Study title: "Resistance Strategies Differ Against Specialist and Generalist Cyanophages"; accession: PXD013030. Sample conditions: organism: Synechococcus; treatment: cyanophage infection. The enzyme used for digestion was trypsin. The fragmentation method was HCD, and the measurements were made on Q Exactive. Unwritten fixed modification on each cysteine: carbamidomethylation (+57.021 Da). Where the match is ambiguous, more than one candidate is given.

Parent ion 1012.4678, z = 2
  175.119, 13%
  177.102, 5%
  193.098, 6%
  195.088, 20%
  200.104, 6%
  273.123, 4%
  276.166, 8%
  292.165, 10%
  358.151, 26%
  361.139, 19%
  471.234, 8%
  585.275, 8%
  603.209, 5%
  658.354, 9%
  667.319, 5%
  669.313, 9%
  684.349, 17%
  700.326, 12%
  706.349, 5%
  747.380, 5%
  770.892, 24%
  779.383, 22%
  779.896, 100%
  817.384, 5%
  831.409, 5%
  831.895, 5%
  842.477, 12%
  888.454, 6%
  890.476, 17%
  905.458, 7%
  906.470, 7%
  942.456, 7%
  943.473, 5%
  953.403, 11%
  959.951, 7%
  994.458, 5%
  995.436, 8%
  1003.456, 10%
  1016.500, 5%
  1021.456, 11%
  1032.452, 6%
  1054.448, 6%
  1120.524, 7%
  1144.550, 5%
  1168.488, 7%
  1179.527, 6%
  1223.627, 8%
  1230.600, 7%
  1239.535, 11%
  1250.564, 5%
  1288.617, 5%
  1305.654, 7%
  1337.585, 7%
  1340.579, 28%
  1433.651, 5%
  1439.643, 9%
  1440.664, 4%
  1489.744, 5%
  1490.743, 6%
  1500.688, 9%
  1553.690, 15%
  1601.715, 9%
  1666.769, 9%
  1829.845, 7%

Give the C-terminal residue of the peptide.
That is arginine (R).

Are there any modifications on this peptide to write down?
No, there is none to report.

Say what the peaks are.
175.12 = y1, 953.40 = y7, 1054.45 = y8, 1168.49 = y9, 1239.54 = y10, 1340.58 = y11, 1439.64 = y12, 1553.69 = y13, 1666.77 = y14, 1829.85 = y15, 195.09 = b2, 358.15 = b3, 471.23 = b4, 585.28 = b5, 684.35 = b6, 667.32 = b6-17, 1003.46 = p-18(2+)

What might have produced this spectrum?
GHYLNVTANTPEEMYER
Confidence: very strong
Lower-ranked matches: n/a

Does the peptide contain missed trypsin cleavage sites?
Zero.

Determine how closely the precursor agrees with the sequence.
theoretical_mz=1012.4625; error=+5.2 ppm.